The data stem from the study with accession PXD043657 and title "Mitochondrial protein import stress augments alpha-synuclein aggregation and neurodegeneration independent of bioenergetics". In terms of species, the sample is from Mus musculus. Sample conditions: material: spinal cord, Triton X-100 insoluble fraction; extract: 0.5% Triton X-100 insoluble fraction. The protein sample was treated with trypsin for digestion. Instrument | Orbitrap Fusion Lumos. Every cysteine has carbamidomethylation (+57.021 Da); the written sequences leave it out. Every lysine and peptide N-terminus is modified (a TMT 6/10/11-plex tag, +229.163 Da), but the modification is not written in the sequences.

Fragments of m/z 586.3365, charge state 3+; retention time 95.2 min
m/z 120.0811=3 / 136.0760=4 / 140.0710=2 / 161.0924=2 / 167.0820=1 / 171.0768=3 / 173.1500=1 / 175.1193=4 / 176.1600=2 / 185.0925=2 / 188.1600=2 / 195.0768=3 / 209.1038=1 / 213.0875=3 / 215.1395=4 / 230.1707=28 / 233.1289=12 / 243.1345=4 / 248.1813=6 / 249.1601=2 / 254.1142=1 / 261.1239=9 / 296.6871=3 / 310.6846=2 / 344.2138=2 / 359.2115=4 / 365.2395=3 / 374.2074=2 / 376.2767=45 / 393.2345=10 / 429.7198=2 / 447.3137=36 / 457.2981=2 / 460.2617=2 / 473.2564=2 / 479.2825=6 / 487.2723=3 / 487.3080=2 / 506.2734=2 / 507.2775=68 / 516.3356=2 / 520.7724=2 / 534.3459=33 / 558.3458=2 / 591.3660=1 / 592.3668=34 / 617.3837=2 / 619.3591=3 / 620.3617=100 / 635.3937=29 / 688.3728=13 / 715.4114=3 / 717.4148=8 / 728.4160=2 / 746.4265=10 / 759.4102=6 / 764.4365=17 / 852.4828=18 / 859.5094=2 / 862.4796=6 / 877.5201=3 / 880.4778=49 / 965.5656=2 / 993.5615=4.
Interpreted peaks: 136.0760 -> immonium Y, 215.1395 -> int(IE-CO), 230.1707 -> tag ion, 233.1289 -> int(PY-CO), 243.1345 -> int(IE), 261.1239 -> int(PY), 365.2395 -> a1, 374.2074 -> y5-NH3^2+, 376.2767 -> y1, 393.2345 -> b1, 447.3137 -> y2, 479.2825 -> a2, 507.2775 -> b2, 516.3356 -> y3-H2O, 534.3459 -> y3, 592.3668 -> a3, 617.3837 -> y4-H2O, 620.3617 -> b3, 635.3937 -> y4, 717.4148 -> b4, 746.4265 -> y5-H2O, 764.4365 -> y5, 852.4828 -> a5, 859.5094 -> y6-H2O, 877.5201 -> y6, 880.4778 -> b5, 965.5656 -> a6, 993.5615 -> b6
Assignment: YNIPYIETSAK [0.99]
PTMs: only the fixed ones | Theoretical neutral mass: 1755.9813 Da | Mass error: +3.6 ppm | Share of listed intensity explained: 84% | Neutral mass: 1755.988 Da | Residues the ladder does not order: none
Another precursor seems to contribute: TELDAHFENLLAR, 3+, precursor 586.65. Ions: 175.1193 -> y1, 460.2617 -> b2, 688.3728 -> b4, 715.4114 -> y6, 759.4102 -> b5, 862.4796 -> y7